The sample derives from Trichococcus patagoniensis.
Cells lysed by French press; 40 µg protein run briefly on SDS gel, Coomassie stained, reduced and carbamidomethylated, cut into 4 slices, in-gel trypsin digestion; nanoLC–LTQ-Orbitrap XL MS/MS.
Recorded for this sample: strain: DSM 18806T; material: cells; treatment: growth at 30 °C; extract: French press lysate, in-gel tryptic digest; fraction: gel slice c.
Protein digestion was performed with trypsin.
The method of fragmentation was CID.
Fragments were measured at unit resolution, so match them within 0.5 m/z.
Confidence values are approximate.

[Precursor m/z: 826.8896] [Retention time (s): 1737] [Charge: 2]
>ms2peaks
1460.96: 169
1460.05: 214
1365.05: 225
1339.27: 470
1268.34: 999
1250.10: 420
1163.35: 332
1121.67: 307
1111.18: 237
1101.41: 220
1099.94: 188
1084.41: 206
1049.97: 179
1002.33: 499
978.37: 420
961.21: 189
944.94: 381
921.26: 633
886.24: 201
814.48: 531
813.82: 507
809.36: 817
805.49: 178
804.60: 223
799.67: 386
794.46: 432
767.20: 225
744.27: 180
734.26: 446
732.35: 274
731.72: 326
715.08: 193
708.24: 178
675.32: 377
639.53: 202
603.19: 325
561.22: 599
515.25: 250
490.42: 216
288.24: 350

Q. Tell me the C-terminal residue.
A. Residue: arginine (R).

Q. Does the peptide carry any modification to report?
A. Yes. Mods: oxidation on M5.

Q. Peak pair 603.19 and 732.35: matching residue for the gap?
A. The residue matching the gap of 129.16 is glutamate (E), residue mass 129.04.

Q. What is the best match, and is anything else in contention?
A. NAQAM[+15.9949]AEVFNASDLR
Posterior probability: 99%

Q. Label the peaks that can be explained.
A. 1268.34 [y11]; 921.26 [y8]; 561.22 [y5]; 1339.27 [y12]; 734.26 [y13²⁺]; 978.37 [b9]; 675.32 [y6]; 288.24 [y2]; 1163.35 [b11]; 603.19 [b6]; 1121.67 [y10]; 732.35 [b7]; 515.25 [b5-NH3]; 490.42 [y4]; 715.08 [b7-NH3]; 961.21 [b9-NH3]